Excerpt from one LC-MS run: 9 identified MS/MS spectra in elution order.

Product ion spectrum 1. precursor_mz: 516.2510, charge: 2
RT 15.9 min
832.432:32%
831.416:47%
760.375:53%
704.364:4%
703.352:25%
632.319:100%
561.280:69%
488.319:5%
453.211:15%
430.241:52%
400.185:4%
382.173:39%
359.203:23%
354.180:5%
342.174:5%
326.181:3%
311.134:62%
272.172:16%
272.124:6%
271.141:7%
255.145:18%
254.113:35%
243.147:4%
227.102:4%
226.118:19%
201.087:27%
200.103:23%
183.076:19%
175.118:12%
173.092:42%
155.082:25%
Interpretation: EAAGAAMASPR
Confidence in the match: secure, 99%
Explained peaks: 175.118 y1 | 272.172 y2 | 359.203 y3 | 430.241 y4 | 561.280 y5 | 632.319 y6 | 703.352 y7 | 760.375 y8 | 831.416 y9 | 201.087 b2 | 272.124 b3 | 400.185 b5 | 255.145 y2-NH3 | 342.174 y3-NH3 | 183.076 b2-H2O | 254.113 b3-H2O | 311.134 b4-H2O | 382.173 b5-H2O | 453.211 b6-H2O | 173.092 a2 | 200.103 int(AAG) | 271.141 int(AAGA)

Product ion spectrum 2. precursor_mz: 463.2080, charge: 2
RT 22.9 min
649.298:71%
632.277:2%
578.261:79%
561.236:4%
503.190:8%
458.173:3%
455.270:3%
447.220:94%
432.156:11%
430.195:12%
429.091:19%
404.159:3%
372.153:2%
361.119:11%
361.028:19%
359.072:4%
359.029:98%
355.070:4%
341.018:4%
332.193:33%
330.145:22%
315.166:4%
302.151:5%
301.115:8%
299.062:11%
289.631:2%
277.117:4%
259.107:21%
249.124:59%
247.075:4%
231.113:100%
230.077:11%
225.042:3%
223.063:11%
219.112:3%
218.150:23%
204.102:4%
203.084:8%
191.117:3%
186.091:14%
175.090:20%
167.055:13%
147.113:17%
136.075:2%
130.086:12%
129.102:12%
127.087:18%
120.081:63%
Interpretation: EFAMDNAK
Confidence in the match: secure, 99%
Explained peaks: 147.113 y1 | 218.150 y2 | 332.193 y3 | 447.220 y4 | 578.261 y5 | 289.631 y5++ | 649.298 y6 | 277.117 b2 | 129.102 y1-H2O | 130.086 y1-NH3 | 315.166 y3-NH3 | 430.195 y4-NH3 | 561.236 y5-NH3 | 632.277 y6-NH3 | 259.107 b2-H2O | 330.145 b3-H2O | 249.124 a2 | 175.090 int(AM-CO) | 191.117 int(FA-CO) | 203.084 int(AM) | 219.112 int(FA) | 230.077 int(DN) | 247.075 int(MD) | 301.115 int(DNA) | 361.119 int(MDN) | 432.156 int(AMDN) | 120.081 imm. F

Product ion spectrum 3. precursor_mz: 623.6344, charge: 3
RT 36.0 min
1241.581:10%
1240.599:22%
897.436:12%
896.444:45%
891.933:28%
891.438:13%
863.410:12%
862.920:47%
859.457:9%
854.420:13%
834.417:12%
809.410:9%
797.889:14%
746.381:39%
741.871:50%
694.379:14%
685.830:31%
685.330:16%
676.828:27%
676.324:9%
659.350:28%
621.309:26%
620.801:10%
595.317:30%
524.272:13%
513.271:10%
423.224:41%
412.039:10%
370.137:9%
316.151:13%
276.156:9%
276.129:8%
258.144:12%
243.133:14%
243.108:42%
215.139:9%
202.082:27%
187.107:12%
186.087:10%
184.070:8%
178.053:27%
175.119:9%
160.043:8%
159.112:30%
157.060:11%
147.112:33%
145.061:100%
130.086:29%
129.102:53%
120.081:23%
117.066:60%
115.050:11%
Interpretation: SGGGQLETDKSDVATFEK
Confidence in the match: secure, 99%
Explained peaks: 147.112 y1 | 276.156 y2 | 423.224 y3 | 524.272 y4 | 595.317 y5 | 694.379 y6 | 809.410 y7 | 896.444 y8 | 1240.599 y11 | 620.801 y11++ | 685.330 y12++ | 741.871 y13++ | 834.417 y15++ | 862.920 y16++ | 891.438 y17++ | 145.061 b2 | 202.082 b3 | 129.102 y1-H2O | 130.086 y1-NH3 | 258.144 y2-H2O | 676.324 y12-H2O++ | 676.828 y12-NH3++ | 854.420 y16-NH3++ | 184.070 b3-H2O | 370.137 b5-NH3 | 117.066 a2 | 115.050 int(GG) | 186.087 int(GQ) | 215.139 int(LE-CO) | 243.108 int(GGQ) | 243.133 int(LE) | 120.081 imm. F

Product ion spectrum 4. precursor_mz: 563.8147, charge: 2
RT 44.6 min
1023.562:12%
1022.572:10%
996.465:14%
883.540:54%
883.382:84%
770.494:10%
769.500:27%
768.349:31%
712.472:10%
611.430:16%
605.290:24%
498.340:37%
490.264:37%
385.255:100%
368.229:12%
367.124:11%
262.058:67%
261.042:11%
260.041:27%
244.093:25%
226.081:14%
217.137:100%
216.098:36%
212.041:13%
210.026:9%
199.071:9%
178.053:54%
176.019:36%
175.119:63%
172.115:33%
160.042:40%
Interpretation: NENGTLIPLR
Confidence in the match: secure, 99%
Explained peaks: 175.119 y1 | 385.255 y3 | 498.340 y4 | 611.430 y5 | 712.472 y6 | 769.500 y7 | 883.540 y8 | 244.093 b2 | 368.229 y3-NH3 | 226.081 b2-H2O | 216.098 a2

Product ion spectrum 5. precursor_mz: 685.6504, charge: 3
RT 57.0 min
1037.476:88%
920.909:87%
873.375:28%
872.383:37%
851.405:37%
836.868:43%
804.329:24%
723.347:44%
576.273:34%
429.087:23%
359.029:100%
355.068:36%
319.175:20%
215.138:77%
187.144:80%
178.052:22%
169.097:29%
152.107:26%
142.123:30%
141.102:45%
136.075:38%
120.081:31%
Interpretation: LTPAGYDHYWQFQEGSR
Confidence in the match: secure, 99%
Explained peaks: 319.175 y3 | 576.273 y5 | 723.347 y6 | 851.405 y7 | 1037.476 y8 | 836.868 y13++ | 872.383 y14++ | 920.909 y15++ | 215.138 b2 | 187.144 a2 | 141.102 int(PA-CO) | 169.097 int(PA) | 120.081 imm. F | 136.075 imm. Y

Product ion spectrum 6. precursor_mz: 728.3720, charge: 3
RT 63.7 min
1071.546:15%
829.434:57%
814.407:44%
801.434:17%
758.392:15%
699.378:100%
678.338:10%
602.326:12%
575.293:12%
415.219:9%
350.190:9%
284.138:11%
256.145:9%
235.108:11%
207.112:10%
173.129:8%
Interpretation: ATRPGFQAPWGSIDPAQEVR
Confidence in the match: probable, 90%
Explained peaks: 602.326 y5 | 699.378 y6 | 350.190 y6++ | 814.407 y7 | 1071.546 y10 | 758.392 b7 | 829.434 b8 | 415.219 b8++ | 801.434 a8 | 256.145 int(PW-CO) | 284.138 int(PW)

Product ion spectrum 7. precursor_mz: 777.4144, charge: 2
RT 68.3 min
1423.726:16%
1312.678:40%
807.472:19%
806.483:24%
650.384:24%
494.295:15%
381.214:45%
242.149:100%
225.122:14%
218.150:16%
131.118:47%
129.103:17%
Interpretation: LQYDDLGVGVIYAK
Confidence in the match: probable, 90%
Explained peaks: 218.150 y2 | 381.214 y3 | 494.295 y4 | 650.384 y6 | 806.483 y8 | 1312.678 y12 | 242.149 b2 | 129.103 y1-H2O | 1423.726 y13-NH3 | 225.122 b2-NH3

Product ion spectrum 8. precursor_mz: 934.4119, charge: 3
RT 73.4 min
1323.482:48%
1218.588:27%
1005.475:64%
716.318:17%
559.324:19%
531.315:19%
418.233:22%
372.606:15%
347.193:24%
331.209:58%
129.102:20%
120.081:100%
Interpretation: KEEDVDFDDDDLFGGVSEEELAAEK
Confidence in the match: probable, 90%
Explained peaks: 347.193 y3 | 418.233 y4 | 531.315 y5 | 1005.475 y9 | 1218.588 y12 | 716.318 b6 | 1323.482 b11 | 129.102 y1-H2O | 120.081 imm. F

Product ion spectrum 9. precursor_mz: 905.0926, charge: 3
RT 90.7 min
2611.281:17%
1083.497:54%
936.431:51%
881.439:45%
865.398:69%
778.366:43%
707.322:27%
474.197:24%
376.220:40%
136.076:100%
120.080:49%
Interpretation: GPVLDVDANPFNDYLFASASEDGTAK
Confidence in the match: probable, 90%
Explained peaks: 376.220 y4 | 707.322 y7 | 778.366 y8 | 865.398 y9 | 936.431 y10 | 1083.497 y11 | 881.439 b9 | 474.197 int(PFND) | 120.080 imm. F | 136.076 imm. Y

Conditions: Sample conditions: organism: Medusavirus; material: purified virus particles; extract: whole virion proteins, tryptic digest; genome: AP018495. Protease used: trypsin. Measurements were performed with Q Exactive Plus as the instrument.